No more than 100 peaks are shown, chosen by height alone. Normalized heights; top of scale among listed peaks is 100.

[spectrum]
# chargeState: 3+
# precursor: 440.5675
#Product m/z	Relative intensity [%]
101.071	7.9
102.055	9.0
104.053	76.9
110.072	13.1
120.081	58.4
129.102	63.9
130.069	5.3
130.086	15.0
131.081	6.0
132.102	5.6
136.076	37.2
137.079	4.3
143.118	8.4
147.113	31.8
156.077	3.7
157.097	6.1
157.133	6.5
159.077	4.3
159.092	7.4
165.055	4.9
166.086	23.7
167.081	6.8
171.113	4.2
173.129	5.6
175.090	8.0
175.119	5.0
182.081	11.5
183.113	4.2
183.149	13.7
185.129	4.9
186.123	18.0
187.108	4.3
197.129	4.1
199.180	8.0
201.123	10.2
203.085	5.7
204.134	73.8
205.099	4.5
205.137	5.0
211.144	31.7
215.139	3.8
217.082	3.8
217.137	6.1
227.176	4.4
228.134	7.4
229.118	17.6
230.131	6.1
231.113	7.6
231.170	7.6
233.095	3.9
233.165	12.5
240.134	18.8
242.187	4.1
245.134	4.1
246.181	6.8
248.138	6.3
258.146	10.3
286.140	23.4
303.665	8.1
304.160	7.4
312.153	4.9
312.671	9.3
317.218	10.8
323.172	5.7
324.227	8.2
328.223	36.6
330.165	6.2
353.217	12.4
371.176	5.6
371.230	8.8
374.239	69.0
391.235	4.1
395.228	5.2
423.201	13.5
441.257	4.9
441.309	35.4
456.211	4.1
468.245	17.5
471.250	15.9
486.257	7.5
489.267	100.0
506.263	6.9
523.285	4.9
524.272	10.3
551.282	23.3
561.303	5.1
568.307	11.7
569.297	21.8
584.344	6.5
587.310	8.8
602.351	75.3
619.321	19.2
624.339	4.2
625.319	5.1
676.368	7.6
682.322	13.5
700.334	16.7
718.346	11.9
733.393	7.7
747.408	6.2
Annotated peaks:
a1 102.055
imm. M 104.053
y1-H2O 129.102
y1-NH3 130.086
int. GL-CO 143.118
y1 147.113
int. GL 171.113
y2-H2O 186.123
y2-NH3 187.108
int. LD-CO 201.123
y2 204.134
int. TM-CO 205.099
y2 M+1 205.137
int. DT 217.082
int. GLG 228.134
int. LD 229.118
int. TM 233.095
b2-H2O 240.134
int. KL 242.187
y5^2 245.134
b2 258.146
int. LDG 286.140
int. LDT-H2O 312.153
y3 317.218
int. LDT 330.165
b3-H2O 353.217
b3 371.230
y4 374.239
b4-H2O 468.245
b4 486.257
y5 489.267
b5-H2O 569.297
y6-H2O 584.344
b5 587.310
y6 602.351
b6-H2O 700.334
b6 718.346
y7 733.393
Possible peptides:
  EKLDTMLDGLGK, very strong, 99%
Modifications: none | Precursor mass error: +0.3 ppm | Explained intensity: 55% | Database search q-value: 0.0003 | Protein match: COMM domain-containing protein (NEMVEDRAFT_v1g121194, A7SK29) | Location: 118-129 | Stretches of unproven order: E1-K2

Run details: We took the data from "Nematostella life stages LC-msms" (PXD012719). The sample was taken from Nematostella vectensis. The sample was digested using trypsin. Acquired on Q Exactive. Fragments with a clear isotope pattern were recalculated as singly charged ions.